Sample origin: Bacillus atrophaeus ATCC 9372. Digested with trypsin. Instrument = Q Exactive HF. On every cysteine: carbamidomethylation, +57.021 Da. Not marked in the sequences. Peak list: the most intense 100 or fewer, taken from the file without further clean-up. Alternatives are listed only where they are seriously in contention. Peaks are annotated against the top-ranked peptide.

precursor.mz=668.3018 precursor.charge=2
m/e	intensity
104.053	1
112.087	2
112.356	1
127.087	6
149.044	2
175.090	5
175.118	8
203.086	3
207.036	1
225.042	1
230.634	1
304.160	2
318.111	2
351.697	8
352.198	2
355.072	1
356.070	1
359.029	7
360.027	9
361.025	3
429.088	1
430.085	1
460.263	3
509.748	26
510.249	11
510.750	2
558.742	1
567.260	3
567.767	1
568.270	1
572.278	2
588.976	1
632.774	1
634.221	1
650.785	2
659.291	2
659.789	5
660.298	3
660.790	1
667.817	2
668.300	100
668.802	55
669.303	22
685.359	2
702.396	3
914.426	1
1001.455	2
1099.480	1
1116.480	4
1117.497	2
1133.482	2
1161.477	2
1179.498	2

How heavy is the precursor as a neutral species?
M = (m/z − 1.00728) × 2 = 1334.589 Da.

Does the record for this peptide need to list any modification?
No reportable modification.

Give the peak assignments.
m/z 175.118: y1 +R
m/z 304.160: y2 +E
m/z 460.263: y3 +R
m/z 702.396: y5 +LE
m/z 351.697: y5(2+)
m/z 509.748: y8(2+) +SND
m/z 567.260: y9(2+) +D
m/z 632.774: y10(2+) +M
m/z 203.086: b2 +AM
m/z 318.111: b3 +D
m/z 634.221: b6 +SND
m/z 1161.477: b10
m/z 572.278: y4-17
m/z 685.359: y5-17
m/z 914.426: y7-17
m/z 1001.455: y8-17
m/z 1116.480: y9-17
m/z 558.742: y9-17(2+)
m/z 175.090: a2
m/z 1133.482: a10
m/z 659.291: p-18(2+)
m/z 659.789: p-17(2+)
m/z 668.300: p(2+)
m/z 104.053: Imm-M
m/z 112.087: Imm-R-17
m/z 352.198: y5(2+) isotope
m/z 510.249: y8(2+) isotope
m/z 510.750: y8(2+) 2nd isotope
m/z 668.802: p(2+) isotope
m/z 669.303: p(2+) 2nd isotope

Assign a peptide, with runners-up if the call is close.
- AMDSNDLERER | 0.99

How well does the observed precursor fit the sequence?
m/z calculated: 668.3015. Resulting error: +0.4 ppm.

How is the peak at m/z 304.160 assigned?
m/z 304.160: y2, the last 2 residues (ER), charge 1+.

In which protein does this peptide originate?
Large ribosomal subunit assembly factor BipA (bipA, A0ABM5LW21), residues 44 to 54.